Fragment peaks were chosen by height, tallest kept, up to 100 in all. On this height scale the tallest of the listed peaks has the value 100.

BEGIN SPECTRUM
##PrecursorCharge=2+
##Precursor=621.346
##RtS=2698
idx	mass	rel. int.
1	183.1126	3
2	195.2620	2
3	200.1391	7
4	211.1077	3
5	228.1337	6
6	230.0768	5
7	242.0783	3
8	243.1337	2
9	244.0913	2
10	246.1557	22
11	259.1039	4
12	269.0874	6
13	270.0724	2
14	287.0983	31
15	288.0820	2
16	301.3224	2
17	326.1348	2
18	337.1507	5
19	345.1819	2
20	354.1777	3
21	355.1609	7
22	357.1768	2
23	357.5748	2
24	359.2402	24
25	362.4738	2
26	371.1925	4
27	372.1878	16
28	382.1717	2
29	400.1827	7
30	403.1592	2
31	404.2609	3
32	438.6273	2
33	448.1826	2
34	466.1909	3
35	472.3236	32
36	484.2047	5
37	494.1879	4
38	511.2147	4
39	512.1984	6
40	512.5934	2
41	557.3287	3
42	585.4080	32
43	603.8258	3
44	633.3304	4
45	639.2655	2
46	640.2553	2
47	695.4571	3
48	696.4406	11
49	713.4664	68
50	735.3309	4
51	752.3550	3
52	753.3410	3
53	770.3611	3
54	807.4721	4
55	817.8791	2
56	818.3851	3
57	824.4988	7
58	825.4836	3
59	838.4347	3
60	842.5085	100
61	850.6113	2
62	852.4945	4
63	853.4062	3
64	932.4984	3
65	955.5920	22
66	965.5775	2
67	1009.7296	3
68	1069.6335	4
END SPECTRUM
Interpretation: GDNLEQLLLAR
Reliability: confident, 99%
Chemical formula: C53H92N16O18
Calculated mass: 1240.6776 Da
Bond coverage: 8 of 10
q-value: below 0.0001
Species: Chaetomium thermophilum
Precursor neutral mass: 1240.677 Da
Order taken from the database: G1-D2, A10-R11
Assignments: y7 at 842.51; y6 at 713.47; y5 at 585.41; y4 at 472.32; b3 at 287.10; y3 at 359.24; y2 at 246.16; y8 at 955.59; a4 at 372.19; y6-NH3 at 696.44; y7-H2O at 824.50; b4 at 400.18; int NL-CO at 200.14; int NL at 228.13; b3-H2O at 269.09; b5-NH3 at 512.20; int DN at 230.08; int LEQ at 371.19; a3 at 259.10; y9 at 1069.63; b5-H2O at 511.21; b7-H2O at 752.36; b7 at 770.36; b7-NH3 at 753.34; y7-NH3 at 825.48; b4-H2O at 382.17; b6-NH3 at 640.26; b3-NH3 at 270.07; int LE at 243.13; int NLE at 357.18

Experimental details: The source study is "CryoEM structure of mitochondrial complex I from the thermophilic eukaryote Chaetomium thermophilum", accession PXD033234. Species sampled: Thermochaetoides thermophila. Recorded for this sample: material: purified mitochondrial complex I. For digestion, trypsin was used. Acquisition: HCD on Orbitrap Fusion Lumos.